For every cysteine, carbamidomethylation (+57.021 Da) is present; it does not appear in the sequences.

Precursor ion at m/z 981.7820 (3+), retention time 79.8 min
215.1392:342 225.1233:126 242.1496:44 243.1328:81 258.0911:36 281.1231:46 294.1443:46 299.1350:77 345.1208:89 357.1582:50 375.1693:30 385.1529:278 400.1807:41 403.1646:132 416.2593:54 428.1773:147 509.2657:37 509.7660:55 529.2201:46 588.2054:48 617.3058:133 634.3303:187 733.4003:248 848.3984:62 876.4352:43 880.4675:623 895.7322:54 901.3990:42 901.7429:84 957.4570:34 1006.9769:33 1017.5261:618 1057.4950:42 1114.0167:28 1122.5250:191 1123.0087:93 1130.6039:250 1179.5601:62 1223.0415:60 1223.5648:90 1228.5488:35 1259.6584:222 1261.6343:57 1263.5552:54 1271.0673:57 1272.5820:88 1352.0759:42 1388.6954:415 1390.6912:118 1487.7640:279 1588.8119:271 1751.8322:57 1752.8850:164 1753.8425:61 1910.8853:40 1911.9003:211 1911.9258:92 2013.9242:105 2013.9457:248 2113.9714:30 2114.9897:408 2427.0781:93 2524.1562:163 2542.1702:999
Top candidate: EICPSNETTCYTVEELHFVW[+31.9898]QIR (90%)
Formula: C128H191N33O43S2 | Theoretical neutral mass: 2942.3215 Da | Share of listed intensity explained: 60% | Source protein: Uncharacterized protein (SMACR_05495, A0A8S8ZTU5) | Location: 107-129 | Species: Sordaria macrospora | Observed mass: 2942.324 Da | Order not fixed by the main ion series: E1-I2, P4-E7, Q21-R23
Matched peaks: 215.1392: a2, 225.1233: b2-H2O, 242.1496: internal QI, 243.1328: b2, 258.0911: internal CP, 281.1231: internal PSN-H2O, 299.1350: internal PSN, 345.1208: internal CPS, 375.1693: a3, 385.1529: b3-H2O, 403.1646: b3, 416.2593: y3, 428.1773: internal PSNE, 509.2657: y7^2+, 529.2201: internal PSNET, 617.3058: y4-NH3, 634.3303: y4, 733.4003: y5, 876.4352: y13^2+, 880.4675: y6, 1006.9769: y15^2+, 1017.5261: y7, 1057.4950: y16^2+, 1130.6039: y8, 1259.6584: y9, 1271.0673: y20^2+, 1388.6954: y10, 1487.7640: y11, 1588.8119: y12, 1911.9003: y14, 2113.9714: y16, 2427.0781: y19-NH3, 2524.1562: y20-NH3

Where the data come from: The material is from Sordaria macrospora. Sample details: strain: R19027 (wild type); genotype: wild type; genome: PRJNA391581; material: mycelium; time: 7 days; medium: BMM liquid medium; method: trypsin digestion, pH 8. Proteolysis: trypsin.